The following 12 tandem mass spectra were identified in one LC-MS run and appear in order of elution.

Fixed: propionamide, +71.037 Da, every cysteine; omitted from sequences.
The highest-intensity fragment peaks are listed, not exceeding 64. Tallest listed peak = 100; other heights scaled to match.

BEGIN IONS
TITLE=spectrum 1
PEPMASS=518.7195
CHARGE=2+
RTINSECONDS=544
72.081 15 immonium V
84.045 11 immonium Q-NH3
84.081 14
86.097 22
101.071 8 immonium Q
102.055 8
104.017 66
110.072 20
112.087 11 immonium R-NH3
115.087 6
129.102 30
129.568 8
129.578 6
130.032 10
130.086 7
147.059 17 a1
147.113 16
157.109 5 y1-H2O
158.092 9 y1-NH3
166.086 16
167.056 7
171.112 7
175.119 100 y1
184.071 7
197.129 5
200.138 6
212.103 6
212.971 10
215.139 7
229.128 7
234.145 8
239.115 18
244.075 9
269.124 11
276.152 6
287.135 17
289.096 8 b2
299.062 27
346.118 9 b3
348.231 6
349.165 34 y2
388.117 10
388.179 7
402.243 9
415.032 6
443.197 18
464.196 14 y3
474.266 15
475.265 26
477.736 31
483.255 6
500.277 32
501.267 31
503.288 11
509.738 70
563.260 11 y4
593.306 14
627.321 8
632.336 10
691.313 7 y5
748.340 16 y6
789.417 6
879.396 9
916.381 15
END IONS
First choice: CNGQVDCR (firm, 99%)
Explained intensity: 28%
Bond coverage: 6 of 7
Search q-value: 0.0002
Order taken from the database: C1-N2

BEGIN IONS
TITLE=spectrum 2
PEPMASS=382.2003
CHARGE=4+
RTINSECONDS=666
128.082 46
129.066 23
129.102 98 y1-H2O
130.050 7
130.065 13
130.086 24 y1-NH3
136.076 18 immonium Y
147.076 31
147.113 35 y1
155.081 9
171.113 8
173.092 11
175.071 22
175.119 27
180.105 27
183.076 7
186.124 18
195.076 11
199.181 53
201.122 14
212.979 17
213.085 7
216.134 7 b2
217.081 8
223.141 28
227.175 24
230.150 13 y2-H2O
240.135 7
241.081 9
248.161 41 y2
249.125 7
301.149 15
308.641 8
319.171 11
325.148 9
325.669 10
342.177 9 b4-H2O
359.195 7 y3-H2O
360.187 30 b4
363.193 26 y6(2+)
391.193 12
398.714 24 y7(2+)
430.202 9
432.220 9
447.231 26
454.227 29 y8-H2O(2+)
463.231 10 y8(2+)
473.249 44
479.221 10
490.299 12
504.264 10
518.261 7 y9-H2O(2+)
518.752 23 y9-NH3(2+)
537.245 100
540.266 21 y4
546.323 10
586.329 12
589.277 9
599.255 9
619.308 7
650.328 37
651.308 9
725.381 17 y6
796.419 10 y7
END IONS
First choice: SKGSLQEAGKYETK (firm, 99%)
Explained intensity: 36%
Bond coverage: 8 of 13
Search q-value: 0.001
Order taken from the database: S1-K2, G3-S4, L5-Q6, G9-K10, Y11-E12

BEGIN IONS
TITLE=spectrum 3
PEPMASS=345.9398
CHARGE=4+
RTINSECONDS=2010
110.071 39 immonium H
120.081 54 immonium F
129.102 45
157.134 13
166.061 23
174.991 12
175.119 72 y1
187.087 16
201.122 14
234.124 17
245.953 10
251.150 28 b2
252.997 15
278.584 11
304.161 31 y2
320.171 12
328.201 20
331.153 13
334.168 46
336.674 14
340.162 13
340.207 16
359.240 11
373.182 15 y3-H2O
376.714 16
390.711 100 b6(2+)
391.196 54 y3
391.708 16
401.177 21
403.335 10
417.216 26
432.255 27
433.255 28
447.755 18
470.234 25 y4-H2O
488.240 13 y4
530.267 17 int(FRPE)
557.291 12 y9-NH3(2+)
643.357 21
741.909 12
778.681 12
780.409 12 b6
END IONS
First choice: IHFRPELPSER (firm, 99%)
Explained intensity: 47%
Bond coverage: 6 of 10
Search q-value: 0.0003
Order taken from the database: I1-H2, F3-E6

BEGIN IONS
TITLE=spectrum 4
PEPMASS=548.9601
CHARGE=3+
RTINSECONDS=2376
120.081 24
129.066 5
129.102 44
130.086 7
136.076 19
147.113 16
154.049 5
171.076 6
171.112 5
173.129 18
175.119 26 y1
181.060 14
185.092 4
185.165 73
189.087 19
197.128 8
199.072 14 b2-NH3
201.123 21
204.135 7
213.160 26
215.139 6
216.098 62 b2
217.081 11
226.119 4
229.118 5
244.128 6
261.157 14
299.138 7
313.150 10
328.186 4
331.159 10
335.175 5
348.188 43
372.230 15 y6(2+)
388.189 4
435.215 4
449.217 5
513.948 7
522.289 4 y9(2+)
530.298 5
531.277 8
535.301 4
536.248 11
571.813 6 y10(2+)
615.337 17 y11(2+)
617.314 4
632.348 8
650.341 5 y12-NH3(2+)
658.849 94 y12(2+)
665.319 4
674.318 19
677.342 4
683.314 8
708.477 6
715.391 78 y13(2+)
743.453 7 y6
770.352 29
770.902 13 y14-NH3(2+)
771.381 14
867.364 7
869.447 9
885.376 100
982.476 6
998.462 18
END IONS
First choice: SQISSVNADVEALRR (firm, 99%)
Explained intensity: 32%
Bond coverage: 7 of 14
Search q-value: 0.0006
Order taken from the database: S1-Q2, N7-D9, V10-R14
Probably co-isolated: VLDSFSNGMK, 2+, precursor 549.27. Ions: 147.11 = y1, 213.16 = b2, 328.19 = b3, 335.18 = y3, 449.22 = y4, 536.25 = y5, 683.31 = y6, 770.35 = y7, 885.38 = y8, 998.46 = y9

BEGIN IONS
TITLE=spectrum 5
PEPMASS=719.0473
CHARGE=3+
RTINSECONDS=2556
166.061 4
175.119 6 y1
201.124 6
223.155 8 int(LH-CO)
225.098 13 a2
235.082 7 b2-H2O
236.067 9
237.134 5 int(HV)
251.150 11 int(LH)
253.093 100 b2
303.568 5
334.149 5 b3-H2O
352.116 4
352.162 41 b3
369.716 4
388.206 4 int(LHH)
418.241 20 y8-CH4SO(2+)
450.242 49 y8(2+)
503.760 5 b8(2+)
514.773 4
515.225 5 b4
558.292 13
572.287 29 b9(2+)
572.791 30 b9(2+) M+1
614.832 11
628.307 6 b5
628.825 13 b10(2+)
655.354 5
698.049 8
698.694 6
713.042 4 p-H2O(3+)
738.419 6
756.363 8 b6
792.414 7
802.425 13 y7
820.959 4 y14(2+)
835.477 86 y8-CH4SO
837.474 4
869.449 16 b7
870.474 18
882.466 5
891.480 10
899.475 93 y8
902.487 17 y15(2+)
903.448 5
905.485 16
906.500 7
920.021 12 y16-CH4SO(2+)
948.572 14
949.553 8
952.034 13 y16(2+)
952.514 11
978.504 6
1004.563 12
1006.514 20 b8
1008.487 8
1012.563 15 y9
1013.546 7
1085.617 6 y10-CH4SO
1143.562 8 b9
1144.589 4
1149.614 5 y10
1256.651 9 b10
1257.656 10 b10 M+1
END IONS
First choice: DHVYLQLHHLPPAQLAM(ox)R (firm, 99%)
Explained intensity: 75%
Bond coverage: 11 of 17
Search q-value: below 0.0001
Order taken from the database: D1-H2, P12-M17

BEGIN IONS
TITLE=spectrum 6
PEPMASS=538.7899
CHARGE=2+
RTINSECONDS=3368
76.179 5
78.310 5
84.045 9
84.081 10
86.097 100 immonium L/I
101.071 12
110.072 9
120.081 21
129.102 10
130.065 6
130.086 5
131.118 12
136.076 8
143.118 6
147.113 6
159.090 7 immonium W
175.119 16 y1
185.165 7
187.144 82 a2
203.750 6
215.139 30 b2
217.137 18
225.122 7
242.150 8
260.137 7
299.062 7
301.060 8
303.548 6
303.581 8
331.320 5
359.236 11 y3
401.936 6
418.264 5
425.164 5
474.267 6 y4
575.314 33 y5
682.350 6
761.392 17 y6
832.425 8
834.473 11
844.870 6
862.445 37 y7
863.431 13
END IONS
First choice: TLTWTDALR (firm, 99%)
Explained intensity: 56%
Bond coverage: 6 of 8
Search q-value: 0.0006
Order taken from the database: T1-L2, A7-L8

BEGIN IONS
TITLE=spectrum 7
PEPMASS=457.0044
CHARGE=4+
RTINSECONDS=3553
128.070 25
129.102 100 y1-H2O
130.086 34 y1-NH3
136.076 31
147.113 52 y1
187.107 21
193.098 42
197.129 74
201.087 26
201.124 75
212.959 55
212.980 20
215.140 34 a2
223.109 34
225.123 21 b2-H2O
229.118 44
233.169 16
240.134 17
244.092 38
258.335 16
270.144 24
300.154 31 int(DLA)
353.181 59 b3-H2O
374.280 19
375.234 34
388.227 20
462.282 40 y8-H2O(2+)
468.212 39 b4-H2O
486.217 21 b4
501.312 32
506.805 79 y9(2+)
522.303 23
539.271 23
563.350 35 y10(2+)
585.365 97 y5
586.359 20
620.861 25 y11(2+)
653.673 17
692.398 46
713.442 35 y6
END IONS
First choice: ELQDVDLAEVKPLVEK (good, 90%)
Explained intensity: 47%
Bond coverage: 7 of 15
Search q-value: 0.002
Order taken from the database: E1-D4, A8-V10, P12-E15

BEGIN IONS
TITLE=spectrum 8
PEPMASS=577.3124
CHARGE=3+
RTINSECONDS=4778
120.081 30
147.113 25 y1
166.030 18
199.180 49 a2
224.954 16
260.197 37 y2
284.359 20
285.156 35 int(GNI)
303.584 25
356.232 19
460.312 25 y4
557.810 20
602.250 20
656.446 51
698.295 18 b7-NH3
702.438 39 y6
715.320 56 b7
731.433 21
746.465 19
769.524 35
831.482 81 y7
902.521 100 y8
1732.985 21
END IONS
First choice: LLDDSGNIAEELSILK (good, 90%)
Explained intensity: 60%
Bond coverage: 7 of 15
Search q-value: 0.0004
Order taken from the database: L1-N7, E11-L12, S13-I14

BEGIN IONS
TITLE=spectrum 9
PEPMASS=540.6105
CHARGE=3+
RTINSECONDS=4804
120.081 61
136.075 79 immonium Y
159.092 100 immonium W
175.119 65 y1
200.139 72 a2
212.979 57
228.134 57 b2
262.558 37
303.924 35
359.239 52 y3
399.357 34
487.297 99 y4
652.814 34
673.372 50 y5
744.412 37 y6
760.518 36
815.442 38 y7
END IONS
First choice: NLYADIDAAWQALR (firm, 99%)
Explained intensity: 69%
Bond coverage: 7 of 13
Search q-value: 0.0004
Order taken from the database: N1-L2, Y3-D7, A12-L13

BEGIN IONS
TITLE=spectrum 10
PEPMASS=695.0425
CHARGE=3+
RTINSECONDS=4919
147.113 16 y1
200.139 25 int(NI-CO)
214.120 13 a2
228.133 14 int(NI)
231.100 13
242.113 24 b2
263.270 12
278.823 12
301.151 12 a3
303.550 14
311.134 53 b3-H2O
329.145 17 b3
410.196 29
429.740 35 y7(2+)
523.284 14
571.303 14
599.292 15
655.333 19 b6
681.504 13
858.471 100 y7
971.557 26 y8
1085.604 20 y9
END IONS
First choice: (ac)-AQSVNITELNLPQLEMLK (good, 90%)
Explained intensity: 73%
Bond coverage: 7 of 17
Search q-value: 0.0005
Order taken from the database: A1-Q2, V4-I6, T7-L9, P12-L17

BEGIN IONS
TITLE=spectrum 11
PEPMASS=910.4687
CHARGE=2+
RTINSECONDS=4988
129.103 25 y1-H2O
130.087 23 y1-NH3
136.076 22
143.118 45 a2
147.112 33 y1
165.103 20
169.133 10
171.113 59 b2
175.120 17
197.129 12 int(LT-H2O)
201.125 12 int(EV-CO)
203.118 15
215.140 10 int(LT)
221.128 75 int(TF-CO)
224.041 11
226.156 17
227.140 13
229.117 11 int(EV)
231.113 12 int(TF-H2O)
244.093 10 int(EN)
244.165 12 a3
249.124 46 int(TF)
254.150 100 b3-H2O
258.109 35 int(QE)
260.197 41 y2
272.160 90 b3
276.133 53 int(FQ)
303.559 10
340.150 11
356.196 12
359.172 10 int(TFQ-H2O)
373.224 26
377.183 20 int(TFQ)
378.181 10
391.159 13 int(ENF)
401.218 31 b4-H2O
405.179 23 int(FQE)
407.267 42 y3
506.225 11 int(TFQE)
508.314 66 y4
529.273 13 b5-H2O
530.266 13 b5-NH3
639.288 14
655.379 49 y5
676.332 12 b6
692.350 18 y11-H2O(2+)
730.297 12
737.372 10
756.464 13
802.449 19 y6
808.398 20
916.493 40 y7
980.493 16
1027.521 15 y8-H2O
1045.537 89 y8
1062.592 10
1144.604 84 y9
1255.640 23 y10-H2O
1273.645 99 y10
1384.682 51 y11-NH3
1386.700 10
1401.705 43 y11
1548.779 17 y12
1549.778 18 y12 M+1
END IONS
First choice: GLTFQEVENFFTFLK (firm, 99%)
Explained intensity: 84%
Bond coverage: 13 of 14
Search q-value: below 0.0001
Order taken from the database: G1-L2

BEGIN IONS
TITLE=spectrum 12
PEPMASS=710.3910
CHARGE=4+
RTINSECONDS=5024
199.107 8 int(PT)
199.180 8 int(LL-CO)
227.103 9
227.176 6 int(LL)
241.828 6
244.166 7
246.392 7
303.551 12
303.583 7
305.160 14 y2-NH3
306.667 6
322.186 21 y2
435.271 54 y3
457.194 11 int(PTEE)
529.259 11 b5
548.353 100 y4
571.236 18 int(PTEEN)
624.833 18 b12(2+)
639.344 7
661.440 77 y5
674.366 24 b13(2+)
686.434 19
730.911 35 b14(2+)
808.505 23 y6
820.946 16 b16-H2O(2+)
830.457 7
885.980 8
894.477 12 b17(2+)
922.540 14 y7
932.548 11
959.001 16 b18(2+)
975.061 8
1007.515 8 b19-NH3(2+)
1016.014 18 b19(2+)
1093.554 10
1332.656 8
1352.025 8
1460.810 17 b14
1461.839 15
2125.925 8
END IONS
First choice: DDGKIGIVELAHVLPTEENFLLLFR (good, 90%)
Explained intensity: 77%
Bond coverage: 11 of 24
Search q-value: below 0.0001
Order taken from the database: D1-I5, G6-H12, P15-E17, F24-R25

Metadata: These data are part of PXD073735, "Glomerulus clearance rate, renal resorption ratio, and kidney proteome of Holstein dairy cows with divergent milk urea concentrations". The sample analysed here came from Bos taurus. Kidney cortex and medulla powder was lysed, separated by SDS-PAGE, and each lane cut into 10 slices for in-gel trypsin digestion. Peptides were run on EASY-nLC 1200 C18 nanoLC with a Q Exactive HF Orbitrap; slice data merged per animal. Conditions of this sample: strain: German Holstein; material: kidney cortex and medulla; medium: total mixed ration, 15% crude protein. Protein cleavage by trypsin. Note that the instrument was Q Exactive HF.